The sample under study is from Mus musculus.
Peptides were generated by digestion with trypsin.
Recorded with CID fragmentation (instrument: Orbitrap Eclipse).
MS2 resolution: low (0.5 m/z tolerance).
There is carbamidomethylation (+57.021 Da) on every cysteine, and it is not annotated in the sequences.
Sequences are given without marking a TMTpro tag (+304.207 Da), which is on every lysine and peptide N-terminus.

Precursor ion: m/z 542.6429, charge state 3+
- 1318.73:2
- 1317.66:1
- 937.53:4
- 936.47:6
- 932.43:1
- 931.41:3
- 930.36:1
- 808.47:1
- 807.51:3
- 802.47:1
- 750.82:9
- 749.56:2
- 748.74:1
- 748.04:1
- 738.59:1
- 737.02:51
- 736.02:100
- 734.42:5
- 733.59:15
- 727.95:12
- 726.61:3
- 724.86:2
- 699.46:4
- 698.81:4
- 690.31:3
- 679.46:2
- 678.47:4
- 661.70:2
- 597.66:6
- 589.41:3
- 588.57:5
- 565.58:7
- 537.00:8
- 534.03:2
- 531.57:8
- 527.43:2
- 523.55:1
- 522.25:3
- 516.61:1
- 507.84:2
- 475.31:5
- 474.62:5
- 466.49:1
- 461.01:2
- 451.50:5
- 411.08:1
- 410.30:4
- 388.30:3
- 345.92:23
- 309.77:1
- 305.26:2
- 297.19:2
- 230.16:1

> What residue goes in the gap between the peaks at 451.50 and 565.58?
The gap comes to 114.08. The residue that fits is asparagine (N), residue mass 114.04.

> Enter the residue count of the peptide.
A total of 8 residues.

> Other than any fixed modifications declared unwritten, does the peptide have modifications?
No modifications to list.

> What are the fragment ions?
* 451.50 = y1 +K
* 565.58 = y2 +N
* 678.47 = y3 +L
* 807.51 = y4 +E
* 936.47 = y5 +E
* 690.31 = b3 +RND
* 345.92 = b3^2
* 410.30 = b4^2 +E
* 531.57 = b6^2 +EL
* 588.57 = b7^2 +N
* 537.00 = precursor-18^3
* 679.46 = y3 M+1
* 808.47 = y4 M+1
* 937.53 = y5 M+1

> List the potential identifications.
{"RNDEELNK": 0.99}

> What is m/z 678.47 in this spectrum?
The peak at m/z 678.47 is assigned to y3, which represents the last 3 residues (LNK), charge 1+.

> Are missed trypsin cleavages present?
The sequence shows 1: after R1.